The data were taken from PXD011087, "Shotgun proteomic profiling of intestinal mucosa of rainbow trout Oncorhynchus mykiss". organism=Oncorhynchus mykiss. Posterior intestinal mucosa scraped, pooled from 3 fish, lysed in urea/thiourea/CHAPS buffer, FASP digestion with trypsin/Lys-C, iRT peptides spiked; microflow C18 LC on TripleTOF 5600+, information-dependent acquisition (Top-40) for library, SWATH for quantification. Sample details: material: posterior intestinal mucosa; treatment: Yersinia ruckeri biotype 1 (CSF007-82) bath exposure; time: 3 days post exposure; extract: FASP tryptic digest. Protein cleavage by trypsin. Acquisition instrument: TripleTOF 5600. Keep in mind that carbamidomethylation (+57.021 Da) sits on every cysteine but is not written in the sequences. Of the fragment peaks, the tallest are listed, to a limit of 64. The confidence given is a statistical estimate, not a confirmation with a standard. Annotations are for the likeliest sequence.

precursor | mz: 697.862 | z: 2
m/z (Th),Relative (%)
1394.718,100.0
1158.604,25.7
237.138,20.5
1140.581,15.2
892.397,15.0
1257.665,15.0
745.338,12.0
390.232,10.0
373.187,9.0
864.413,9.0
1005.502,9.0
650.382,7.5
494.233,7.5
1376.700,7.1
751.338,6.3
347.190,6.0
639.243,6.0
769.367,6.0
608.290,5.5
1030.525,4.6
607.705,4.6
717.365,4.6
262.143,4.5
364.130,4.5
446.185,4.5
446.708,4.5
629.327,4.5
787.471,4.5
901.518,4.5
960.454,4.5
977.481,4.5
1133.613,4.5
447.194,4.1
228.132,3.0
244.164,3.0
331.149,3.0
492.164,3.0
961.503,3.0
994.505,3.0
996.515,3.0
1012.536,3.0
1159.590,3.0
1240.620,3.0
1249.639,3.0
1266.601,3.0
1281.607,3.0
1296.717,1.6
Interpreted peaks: 262.143 = y2 +DK; 390.232 = y3 +K; 650.382 = y5 +FI; 1030.525 = y8 +ENH; 1158.604 = y9 +Q; 1257.665 = y10 +V; 629.327 = y10++; 237.138 = b2 +HV; 494.233 = b4 +QE; 608.290 = b5 +N; 745.338 = b6 +H; 892.397 = b7 +F; 446.708 = b7++; 1005.502 = b8 +I; 1012.536 = y8-H2O; 1140.581 = y9-H2O; 1240.620 = y10-NH3; 864.413 = a7; 1394.718 = precursor
Ranked matches:
1. HVQENHFIKDK 99%
PTMs: none; Theoretical neutral mass: 1393.7102 Da; Share of listed intensity explained: 70%; Bond coverage: 9 of 10; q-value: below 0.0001